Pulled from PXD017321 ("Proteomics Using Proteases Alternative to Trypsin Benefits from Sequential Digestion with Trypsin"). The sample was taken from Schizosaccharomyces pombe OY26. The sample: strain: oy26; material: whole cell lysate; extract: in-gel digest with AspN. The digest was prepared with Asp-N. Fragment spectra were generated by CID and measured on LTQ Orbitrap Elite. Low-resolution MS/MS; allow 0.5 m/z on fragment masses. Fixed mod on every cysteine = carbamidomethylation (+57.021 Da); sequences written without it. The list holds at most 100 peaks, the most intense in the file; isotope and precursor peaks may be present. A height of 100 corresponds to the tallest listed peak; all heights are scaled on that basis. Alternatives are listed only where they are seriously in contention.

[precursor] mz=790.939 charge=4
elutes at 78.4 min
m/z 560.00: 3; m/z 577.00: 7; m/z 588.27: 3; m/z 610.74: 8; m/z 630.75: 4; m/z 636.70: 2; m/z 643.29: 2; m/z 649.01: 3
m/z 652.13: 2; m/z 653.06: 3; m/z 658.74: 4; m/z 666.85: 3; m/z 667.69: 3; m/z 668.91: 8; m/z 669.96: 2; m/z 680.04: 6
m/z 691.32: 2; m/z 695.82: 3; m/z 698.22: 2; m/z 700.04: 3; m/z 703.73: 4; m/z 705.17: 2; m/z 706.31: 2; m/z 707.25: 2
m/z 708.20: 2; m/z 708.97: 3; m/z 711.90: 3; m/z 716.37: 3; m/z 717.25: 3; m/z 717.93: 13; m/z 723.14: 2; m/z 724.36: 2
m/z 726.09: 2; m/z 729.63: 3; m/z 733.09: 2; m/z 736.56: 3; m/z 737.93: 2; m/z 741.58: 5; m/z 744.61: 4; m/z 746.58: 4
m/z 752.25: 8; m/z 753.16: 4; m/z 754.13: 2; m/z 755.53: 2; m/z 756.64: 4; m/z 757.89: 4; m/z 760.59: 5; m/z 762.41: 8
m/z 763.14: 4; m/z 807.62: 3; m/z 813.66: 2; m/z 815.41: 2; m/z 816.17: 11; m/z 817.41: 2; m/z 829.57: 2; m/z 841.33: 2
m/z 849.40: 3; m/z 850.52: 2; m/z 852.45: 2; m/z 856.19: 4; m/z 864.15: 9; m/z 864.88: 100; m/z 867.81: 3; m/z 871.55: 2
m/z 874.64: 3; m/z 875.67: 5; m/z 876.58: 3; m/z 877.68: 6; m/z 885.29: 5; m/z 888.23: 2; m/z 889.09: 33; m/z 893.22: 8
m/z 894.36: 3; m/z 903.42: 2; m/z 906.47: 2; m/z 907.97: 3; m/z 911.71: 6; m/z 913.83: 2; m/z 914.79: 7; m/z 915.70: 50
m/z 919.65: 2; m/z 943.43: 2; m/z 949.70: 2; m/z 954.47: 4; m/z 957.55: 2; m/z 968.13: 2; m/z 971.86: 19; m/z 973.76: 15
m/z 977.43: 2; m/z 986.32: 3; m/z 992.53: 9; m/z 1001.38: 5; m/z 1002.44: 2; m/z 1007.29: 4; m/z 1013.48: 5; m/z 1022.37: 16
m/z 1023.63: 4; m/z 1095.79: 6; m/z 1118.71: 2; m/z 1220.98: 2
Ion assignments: y5 = 588.27 | y15^2+ = 816.17 | y16^2+ = 864.88 | y18^2+ = 971.86 | y19^2+ = 1022.37
Interpretation: DKGIKTKSLFTITPGSEQVRATLTRDGQL (prob. 0.90)
Modified residues: none | Formula: C137H234N40O45 | Explained intensity: 26% | Protein's organism: Schizosaccharomyces pombe | Observed mass: 3159.727 Da